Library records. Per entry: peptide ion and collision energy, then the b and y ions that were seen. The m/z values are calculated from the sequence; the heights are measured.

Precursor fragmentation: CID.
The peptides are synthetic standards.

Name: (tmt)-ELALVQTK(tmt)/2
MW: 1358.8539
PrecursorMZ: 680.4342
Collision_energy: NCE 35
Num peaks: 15
359.213 50 b1
376.276 30 y1
444.789 12 y6++
472.297 51 b2
477.323 48 y2
543.334 90 b3
605.382 86 y3
656.418 100 b4
704.450 79 y4
755.486 84 b5
817.534 69 y5
883.545 36 b6
888.572 66 y6
984.593 17 b7
1001.656 57 y7

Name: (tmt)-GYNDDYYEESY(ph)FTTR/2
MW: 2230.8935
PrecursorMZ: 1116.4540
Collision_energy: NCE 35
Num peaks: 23
377.214 3 y3
450.255 6 b2
524.283 6 y4
564.298 11 b3
679.325 61 b4
767.312 4 y5
777.295 9 y11++
794.352 100 b5
854.344 24 y6
957.415 22 b6
983.387 4 y7
1120.479 6 b7
1249.521 26 b8
1275.493 17 y9
1378.564 25 b9
1438.556 79 y10
1465.596 5 b10
1553.583 41 y11
1668.610 4 y12
1708.625 2 b11
1782.653 4 y13
1855.694 4 b12
1945.716 2 y14

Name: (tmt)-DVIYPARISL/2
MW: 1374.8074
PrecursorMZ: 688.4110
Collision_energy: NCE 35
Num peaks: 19
219.134 3 y2
280.182 1 y5++
328.708 1 y6++
332.218 2 y3
345.197 72 b1
444.266 56 b2
488.319 4 y4
522.806 100 b7++
557.350 83 b3
559.356 5 y5
579.348 18 b8++
622.864 42 b9++
656.409 58 y6
720.413 97 b4
817.466 3 b5
819.472 60 y7
888.503 14 b6
932.556 57 y8
1031.625 56 y9